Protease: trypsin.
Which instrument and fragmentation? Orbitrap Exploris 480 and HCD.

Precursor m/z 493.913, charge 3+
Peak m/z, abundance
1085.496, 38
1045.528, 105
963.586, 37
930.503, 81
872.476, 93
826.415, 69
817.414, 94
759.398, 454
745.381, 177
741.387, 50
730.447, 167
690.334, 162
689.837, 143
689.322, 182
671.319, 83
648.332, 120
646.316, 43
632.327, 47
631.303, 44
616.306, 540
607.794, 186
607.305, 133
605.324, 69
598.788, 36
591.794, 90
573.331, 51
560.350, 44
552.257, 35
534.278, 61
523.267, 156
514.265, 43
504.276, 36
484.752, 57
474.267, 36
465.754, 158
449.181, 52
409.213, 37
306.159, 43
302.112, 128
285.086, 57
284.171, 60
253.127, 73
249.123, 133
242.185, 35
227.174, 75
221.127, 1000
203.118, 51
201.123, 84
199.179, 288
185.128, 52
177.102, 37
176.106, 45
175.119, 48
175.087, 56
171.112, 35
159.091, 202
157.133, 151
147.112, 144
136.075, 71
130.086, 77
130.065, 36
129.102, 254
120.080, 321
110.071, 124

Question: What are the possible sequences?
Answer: {"TFWDLKEEFHK": "99%"}

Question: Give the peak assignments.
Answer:
a2: 221.127
y9^2+: 616.306
imm. F: 120.080
y1-H2O: 129.102
imm. W: 159.091
y9-NH3^2+: 607.794
y5: 689.322
y10^2+ isotope: 690.334
y7^2+: 465.754
y8^2+: 523.267
y1: 147.112
y10^2+: 689.837
b2: 249.123
y9-H2O^2+: 607.305
internal WD: 302.112
imm. H: 110.071
y8: 1045.528
y6: 817.414
y5-H2O: 671.319
y7: 930.503
y1-NH3: 130.086
y2: 284.171
internal FWD: 449.181
y8-H2O^2+: 514.265
y6^2+: 409.213
b9^2+: 598.788
internal LK: 242.185

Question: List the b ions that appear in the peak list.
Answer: b2 and b9.

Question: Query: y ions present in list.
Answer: y1, y2, y5, y6, y7, y8, y9 and y10.